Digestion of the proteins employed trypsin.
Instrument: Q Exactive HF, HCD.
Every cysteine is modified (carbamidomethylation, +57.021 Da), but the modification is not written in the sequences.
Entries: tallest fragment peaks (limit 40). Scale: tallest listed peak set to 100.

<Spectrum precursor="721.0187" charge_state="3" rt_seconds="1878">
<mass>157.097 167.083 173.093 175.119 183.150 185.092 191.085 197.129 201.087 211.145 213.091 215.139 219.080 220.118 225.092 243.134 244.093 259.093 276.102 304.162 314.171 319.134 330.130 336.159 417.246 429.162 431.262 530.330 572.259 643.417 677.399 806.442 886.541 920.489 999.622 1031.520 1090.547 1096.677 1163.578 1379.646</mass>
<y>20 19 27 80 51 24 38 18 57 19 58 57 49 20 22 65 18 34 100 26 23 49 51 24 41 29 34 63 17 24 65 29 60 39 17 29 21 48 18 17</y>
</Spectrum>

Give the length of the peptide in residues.
It contains 18 residues.

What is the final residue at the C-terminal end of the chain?
R = arginine.

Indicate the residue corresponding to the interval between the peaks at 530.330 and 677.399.
The difference is 147.069, which corresponds to phenylalanine (F), residue mass 147.068.

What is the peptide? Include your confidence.
LEAEEIPSEDQNEFLLER (confidence 99%)

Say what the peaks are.
y1: 175.119
a2: 215.139
b2: 243.134
y2: 304.162
b3: 314.171
internal-EAE: 330.130
y3: 417.246
internal-PSED: 429.162
y4: 530.330
b5: 572.259
y5: 677.399
y6: 806.442
y7: 920.489
y8-NH3: 1031.520
y9: 1163.578
y11: 1379.646